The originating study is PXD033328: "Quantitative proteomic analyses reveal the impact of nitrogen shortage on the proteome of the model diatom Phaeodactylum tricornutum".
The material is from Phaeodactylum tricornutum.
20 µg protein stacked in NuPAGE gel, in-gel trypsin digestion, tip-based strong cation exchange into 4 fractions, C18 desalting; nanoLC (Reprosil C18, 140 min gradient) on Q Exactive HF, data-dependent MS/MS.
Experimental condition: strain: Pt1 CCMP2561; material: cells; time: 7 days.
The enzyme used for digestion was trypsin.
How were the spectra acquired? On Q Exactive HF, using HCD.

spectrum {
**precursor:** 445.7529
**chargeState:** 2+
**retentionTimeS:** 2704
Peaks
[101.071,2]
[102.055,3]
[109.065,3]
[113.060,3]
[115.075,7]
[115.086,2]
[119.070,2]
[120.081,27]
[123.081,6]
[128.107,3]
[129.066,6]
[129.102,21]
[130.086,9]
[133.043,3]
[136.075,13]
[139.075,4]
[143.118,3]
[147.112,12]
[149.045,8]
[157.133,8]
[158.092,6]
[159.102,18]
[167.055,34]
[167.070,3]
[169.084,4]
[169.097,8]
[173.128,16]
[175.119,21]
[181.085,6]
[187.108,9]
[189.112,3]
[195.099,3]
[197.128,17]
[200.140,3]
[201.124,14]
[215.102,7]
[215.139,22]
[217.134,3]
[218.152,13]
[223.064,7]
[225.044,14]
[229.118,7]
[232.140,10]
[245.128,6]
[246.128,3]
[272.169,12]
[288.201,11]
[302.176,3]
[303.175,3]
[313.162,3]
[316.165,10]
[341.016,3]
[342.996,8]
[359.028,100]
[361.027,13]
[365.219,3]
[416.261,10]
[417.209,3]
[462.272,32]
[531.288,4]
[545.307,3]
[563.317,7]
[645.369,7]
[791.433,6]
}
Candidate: VDITPFAK
ID confidence: almost certain
PTMs: none
Calculated monoisotopic mass: 889.4909 Da
Error: +0.4 ppm
Cleavages seen: 7 of 7
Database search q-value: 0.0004
Source protein: DNA-directed RNA polymerases I, II, and III subunit RPABC1 (PTTT1_LOCUS26927, A0A8J9T7C8)
Measured neutral mass: 889.491 Da
Order not shown by the fragments: none
Peak annotations: 147.112: y1, 218.152: y2, 365.219: y3, 462.272: y4, 563.317: y5, 791.433: y7, 215.102: b2, 129.102: y1-H2O, 130.086: y1-NH3, 200.140: y2-H2O, 201.124: y2-NH3, 545.307: y5-H2O, 187.108: a2, 316.165: int(PFA), 120.081: immonium F